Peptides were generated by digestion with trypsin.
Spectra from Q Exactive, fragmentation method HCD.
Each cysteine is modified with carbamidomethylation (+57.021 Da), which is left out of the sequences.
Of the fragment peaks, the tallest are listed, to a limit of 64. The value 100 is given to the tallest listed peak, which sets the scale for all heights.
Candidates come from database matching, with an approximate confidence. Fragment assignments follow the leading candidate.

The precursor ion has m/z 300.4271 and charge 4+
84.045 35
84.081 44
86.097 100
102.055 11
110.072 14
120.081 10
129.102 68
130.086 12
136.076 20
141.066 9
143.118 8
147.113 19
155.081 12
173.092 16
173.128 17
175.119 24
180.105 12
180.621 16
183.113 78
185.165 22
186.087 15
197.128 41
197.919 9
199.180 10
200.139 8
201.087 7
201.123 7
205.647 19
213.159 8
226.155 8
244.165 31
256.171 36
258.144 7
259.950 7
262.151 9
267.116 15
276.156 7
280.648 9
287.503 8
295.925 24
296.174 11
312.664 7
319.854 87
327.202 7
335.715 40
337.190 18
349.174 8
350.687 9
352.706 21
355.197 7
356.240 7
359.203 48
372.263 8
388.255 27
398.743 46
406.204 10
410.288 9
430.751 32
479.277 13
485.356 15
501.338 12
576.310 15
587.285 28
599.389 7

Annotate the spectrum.
84.045  imm(E-H2O)
84.081  imm(K-NH3)
86.097  imm(L/I)
102.055  imm(E)
175.119  y1
180.621  y3++
287.503  y8+++
295.925  precursor-H2O++++
296.174  precursor-NH3++++
319.854  y9+++
352.706  y6++
430.751  y8++
479.277  y9++
576.310  y5

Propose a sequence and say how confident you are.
{"QLPGVKSEGKR": "probable, 95%"}